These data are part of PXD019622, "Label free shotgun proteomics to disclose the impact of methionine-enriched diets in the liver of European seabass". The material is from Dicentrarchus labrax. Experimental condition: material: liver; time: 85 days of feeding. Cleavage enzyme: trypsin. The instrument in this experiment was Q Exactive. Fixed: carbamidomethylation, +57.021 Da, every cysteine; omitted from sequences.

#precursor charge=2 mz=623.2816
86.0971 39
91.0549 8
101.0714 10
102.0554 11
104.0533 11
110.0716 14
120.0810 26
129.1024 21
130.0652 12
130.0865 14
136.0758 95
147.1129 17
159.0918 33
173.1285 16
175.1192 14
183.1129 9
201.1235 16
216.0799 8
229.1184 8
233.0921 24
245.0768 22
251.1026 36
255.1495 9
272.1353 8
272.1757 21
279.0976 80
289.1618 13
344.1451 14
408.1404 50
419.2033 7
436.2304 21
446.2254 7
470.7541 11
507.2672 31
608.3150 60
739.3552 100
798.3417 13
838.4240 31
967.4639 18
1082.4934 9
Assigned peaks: 175.12 [y1]; 289.16 [y3]; 436.23 [y4]; 507.27 [y5]; 608.32 [y6]; 739.36 [y7]; 838.42 [y8]; 967.46 [y9]; 1082.49 [y10]; 279.10 [b2]; 408.14 [b3]; 272.14 [y3-NH3]; 419.20 [y4-NH3]; 251.10 [a2]; 201.12 [internal EV-CO]; 229.12 [internal EV]; 245.08 [internal DE]; 344.15 [internal DEV]; 102.06 [imm. E]; 104.05 [imm. M]; 120.08 [imm. F]; 136.08 [imm. Y]
Possible sequences:
#1 YDEVMTAFGGR 0.99
PTMs: none
Elemental formula: C54H80N14O18S
Monoisotopic mass: 1244.5496 Da
Protein match: 2-hydroxyacyl-CoA lyase 1 (hacl1, A0A8C4H8H5)
Residues: 508-518
Neutral mass: 1244.549 Da
Order taken from the database: none